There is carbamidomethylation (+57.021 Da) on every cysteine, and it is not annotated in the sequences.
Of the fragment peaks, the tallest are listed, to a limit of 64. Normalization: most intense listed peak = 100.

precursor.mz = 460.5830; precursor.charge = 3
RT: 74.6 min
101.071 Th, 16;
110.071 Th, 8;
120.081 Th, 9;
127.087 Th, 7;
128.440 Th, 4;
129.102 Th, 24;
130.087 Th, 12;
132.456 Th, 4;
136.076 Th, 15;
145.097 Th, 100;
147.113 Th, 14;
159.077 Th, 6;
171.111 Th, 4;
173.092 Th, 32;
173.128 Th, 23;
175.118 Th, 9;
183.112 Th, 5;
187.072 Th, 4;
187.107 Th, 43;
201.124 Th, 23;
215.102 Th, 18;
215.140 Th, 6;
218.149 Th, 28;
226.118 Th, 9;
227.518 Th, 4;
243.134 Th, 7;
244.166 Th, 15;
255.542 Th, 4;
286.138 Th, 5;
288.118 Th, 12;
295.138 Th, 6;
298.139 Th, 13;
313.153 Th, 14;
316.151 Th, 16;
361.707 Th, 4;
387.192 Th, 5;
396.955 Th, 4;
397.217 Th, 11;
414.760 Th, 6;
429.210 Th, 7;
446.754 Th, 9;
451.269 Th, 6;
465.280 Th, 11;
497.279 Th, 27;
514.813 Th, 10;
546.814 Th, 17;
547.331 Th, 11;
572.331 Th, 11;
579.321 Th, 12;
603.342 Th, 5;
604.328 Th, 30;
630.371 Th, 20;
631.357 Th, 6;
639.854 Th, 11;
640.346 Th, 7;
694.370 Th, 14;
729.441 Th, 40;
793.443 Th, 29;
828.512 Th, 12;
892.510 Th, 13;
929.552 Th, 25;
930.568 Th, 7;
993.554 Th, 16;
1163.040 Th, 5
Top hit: TADVTVVM(ox)RFPK, probability 99%
Modifications: oxidation on M8
Formula: C61H102N16O18S
Calculated mass: 1378.7279 Da
Bond coverage: 10 of 11
Neutral mass: 1378.727 Da
Explained peaks:
imm. F	120.08
y1-H2O	129.10
y1-NH3	130.09
a2	145.10
y1	147.11
AD-CO internal	159.08
b2	173.09
VT-CO internal	173.13
VT-H2O internal	183.11
AD internal	187.07
DV-CO internal	187.11
VT internal	201.12
DV internal	215.10
y2	244.17
ADV internal	286.14
b3	288.12
DVT-H2O internal	298.14
DVT internal	316.15
b4	387.19
y6 2+	397.22
y7-CH4SO 2+	414.76
y7 2+	446.75
y8-CH4SO 2+	465.28
y8 2+	497.28
y9-CH4SO 2+	514.81
y9 2+	546.81
y4	547.33
y10-CH4SO 2+	572.33
y10 2+	604.33
y5-CH4SO	630.37
y11 2+	639.85
y5	694.37
y6-CH4SO	729.44
y6	793.44
y7-CH4SO	828.51
y7	892.51
y8-CH4SO	929.55
y8	993.55

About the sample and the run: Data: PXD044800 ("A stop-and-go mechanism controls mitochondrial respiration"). Sample source (organism): Saccharomyces cerevisiae. The sample: material: mitochondria. Enzyme used for proteolysis: trypsin. The peptides were measured on Orbitrap Exploris 480.